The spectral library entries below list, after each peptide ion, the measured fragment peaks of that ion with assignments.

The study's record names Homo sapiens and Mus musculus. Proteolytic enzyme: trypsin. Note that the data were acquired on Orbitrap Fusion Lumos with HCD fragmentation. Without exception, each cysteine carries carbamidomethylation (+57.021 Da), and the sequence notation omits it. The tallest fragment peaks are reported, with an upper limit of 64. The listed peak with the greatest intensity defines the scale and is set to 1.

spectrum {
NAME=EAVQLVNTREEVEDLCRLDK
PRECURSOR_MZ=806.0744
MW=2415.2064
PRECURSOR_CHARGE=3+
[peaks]
147.113=0.056 (y1+)
155.082=0.078
173.092=0.207 (a2+)
178.275=0.049
183.077=0.167 (b2-H2O+)
201.087=0.423 (b2+)
228.134=0.189 (internal-VQ)
254.150=0.121
282.145=0.176 (b3-H2O+)
299.172=0.105 (internal-AVQ)
300.156=0.119 (b3+)
341.219=0.051 (internal-VQL)
402.724=0.076 (y6++)
404.774=0.055
410.204=0.180 (b4-H2O+)
428.214=0.110 (b4+)
430.157=0.098
523.288=0.115 (b5-H2O+)
529.226=0.093
541.298=0.099 (b5+)
650.377=0.096
691.356=0.075 (y5+)
700.357=0.087
700.688=0.182
706.360=0.106 (y17+++)
706.694=0.150 (y17+++ isotope)
739.382=0.161 (y18+++)
763.394=0.067
763.462=0.068
794.400=0.071
800.072=0.216 (parent-H2O+++)
800.406=0.417 (parent-NH3+++)
804.439=0.205 (y6+)
808.539=0.144
815.877=0.059
824.881=0.055
831.909=0.106 (y13++)
852.972=0.174
865.412=0.096
874.416=0.094
880.421=0.109 (y14-NH3++)
888.490=0.202
888.930=0.495 (y14++)
919.465=0.156 (y7+)
921.953=0.142
929.458=0.072 (y15-H2O++)
929.955=0.124 (y15-NH3++)
930.957=0.134
938.464=1.000 (y15++)
945.032=0.192
985.988=0.179
986.489=0.293 (y16-NH3++)
994.566=0.071
995.005=0.974 (y16++)
1042.016=0.065
1048.508=0.150 (y8+)
1050.030=0.089 (y17-H2O++)
1050.524=0.430 (y17-NH3++)
1059.035=0.850 (y17++)
1108.568=0.231 (y18++)
1135.557=0.076 (b19++)
1147.575=0.075 (y9+)
1185.572=0.063
1313.629=0.051
}
Certainty: very high, 99%

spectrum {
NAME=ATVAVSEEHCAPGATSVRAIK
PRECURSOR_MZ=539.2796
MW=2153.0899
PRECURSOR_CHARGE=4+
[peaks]
143.118=0.232
145.097=0.187 (a2+)
147.113=0.199 (y1+)
147.993=0.068
148.003=0.077
149.074=0.160
155.081=0.056 (b2-H2O+)
171.113=0.166
173.092=0.180 (b2+)
173.128=0.226
178.053=0.096
178.279=0.118
201.123=0.092
243.080=0.115
254.150=0.255 (b3-H2O+)
260.106=0.319
260.197=0.129 (y2+)
343.197=0.058 (b4+)
347.138=0.058
387.745=0.078 (y7++)
424.753=0.107
431.225=0.060
464.740=0.065
467.265=0.291
472.940=0.216
500.301=0.181 (y10++)
510.968=0.055
521.747=0.054
571.617=0.161 (y16+++)
571.952=0.233 (y16+++ isotope)
588.317=0.112
604.640=0.221 (y17+++)
604.974=0.293 (y17+++ isotope)
616.334=0.052
618.311=0.168
628.319=0.352 (y18+++)
644.859=0.302
646.334=0.102
661.342=0.093 (y19+++)
661.676=0.150 (y19+++ isotope)
673.435=0.153 (y6+)
684.363=0.106 (y13++)
686.363=0.057
714.252=0.083
731.393=0.116
749.388=0.064
774.482=0.155 (y7+)
799.449=0.062
800.449=0.063
813.319=0.072
813.407=0.062 (y15++)
818.425=1.000
852.421=0.055
856.922=0.367 (y16++)
884.356=0.094
902.540=0.118 (y9+)
906.456=0.175 (y17++)
929.458=0.179
931.491=0.099
941.972=0.111 (y18++)
946.482=0.146
999.594=0.195 (y10+)
1038.432=0.052
1070.629=0.072 (y11+)
}
Certainty: very high, 99%